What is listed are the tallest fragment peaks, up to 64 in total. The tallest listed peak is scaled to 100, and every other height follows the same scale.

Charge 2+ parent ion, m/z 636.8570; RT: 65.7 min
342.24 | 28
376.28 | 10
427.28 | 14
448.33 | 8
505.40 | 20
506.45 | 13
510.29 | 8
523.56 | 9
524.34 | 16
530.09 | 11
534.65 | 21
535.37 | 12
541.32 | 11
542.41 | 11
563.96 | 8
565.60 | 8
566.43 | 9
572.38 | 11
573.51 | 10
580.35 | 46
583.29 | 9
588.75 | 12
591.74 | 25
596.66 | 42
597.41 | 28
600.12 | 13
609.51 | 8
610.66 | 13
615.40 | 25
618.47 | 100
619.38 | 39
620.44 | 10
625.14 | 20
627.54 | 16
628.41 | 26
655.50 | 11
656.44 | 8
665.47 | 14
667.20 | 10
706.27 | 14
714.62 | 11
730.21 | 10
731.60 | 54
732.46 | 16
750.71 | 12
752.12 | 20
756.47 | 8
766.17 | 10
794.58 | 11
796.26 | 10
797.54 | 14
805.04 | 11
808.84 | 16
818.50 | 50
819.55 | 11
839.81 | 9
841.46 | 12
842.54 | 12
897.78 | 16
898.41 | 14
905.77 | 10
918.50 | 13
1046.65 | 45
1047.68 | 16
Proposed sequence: ILDISLIEDNK (prob. 99%)
Mods: none
Formula: C56H97N13O20
Calculated mass: 1271.6973 Da
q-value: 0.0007
Neutral mass: 1271.699 Da
Order not fixed by the main ion series: D9-K11
Marked peaks: 342.24 b3 | 376.28 y3 | 505.40 y4 | 542.41 b5 | 580.35 y10(2+) | 618.47 y5 | 619.38 y5 13C | 655.50 b6 | 731.60 y6 | 732.46 y6 13C | 750.71 b7-18 | 818.50 y7 | 819.55 y7 13C | 897.78 b8 | 1046.65 y9 | 1047.68 y9 13C

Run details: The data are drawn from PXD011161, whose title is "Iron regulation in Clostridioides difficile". The sample under study is from Clostridioides difficile 050-P50-2011. The digest was prepared with trypsin. Acquisition: CID on LTQ Orbitrap Elite. Expect fragment mass errors of up to 0.5 m/z.